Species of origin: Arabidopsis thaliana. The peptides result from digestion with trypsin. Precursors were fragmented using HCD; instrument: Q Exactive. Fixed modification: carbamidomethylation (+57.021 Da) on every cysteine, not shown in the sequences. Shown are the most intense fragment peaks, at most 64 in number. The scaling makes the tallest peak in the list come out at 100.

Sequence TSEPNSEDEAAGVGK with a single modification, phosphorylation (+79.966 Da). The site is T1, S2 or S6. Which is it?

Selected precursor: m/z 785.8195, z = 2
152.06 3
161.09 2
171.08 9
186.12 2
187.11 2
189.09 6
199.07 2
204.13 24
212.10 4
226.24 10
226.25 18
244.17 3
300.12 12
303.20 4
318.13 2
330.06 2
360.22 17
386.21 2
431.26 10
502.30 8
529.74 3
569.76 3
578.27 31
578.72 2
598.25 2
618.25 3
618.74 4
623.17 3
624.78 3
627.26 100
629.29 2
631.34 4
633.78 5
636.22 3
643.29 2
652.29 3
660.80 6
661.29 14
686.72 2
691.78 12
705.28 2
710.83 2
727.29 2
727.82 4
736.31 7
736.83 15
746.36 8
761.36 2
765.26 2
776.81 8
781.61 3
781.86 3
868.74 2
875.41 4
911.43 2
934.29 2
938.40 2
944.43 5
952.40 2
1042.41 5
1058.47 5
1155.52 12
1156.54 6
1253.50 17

It is on S6, making the peptide TSEPNS[Phospho]EDEAAGVGK. Checked against y12++ at 627.26, y13++ at 691.78 and y12+ at 1253.50: S6 fits, no fit for S2. On the basis of y12++ at 627.26, y13++ at 691.78 and y12+ at 1253.50, the site that fits is S6, not T1.

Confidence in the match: 99%
Peak annotations: y2+ at 204.13 | y3+ at 303.20 | y4+ at 360.22 | y5+ at 431.26 | y6+ at 502.30 | y7+ at 631.34 | y8+ at 746.36 | y9+ at 875.41 | y10+ at 1042.41 | y12+ at 1253.50 | y12++ at 627.26 | y13++ at 691.78 | b2+ at 189.09 | b3+ at 318.13 | y2-H2O+ at 186.12 | y2-NH3+ at 187.11 | y10-H3PO4+ at 944.43 | y11-H3PO4+ at 1058.47 | y11-H3PO4++ at 529.74 | y12-H3PO4+ at 1155.52 | y12-H3PO4++ at 578.27 | y12-H2O++ at 618.25 | y12-NH3++ at 618.74 | b2-H2O+ at 171.08 | b3-H2O+ at 300.12 | b6-H3PO4+ at 598.25 | b7-H3PO4+ at 727.29 | a2+ at 161.09 | p-H3PO4++ at 736.83 | p-H2O++ at 776.81 | PN internal at 212.10 | PNS[Phospho]ED internal at 623.17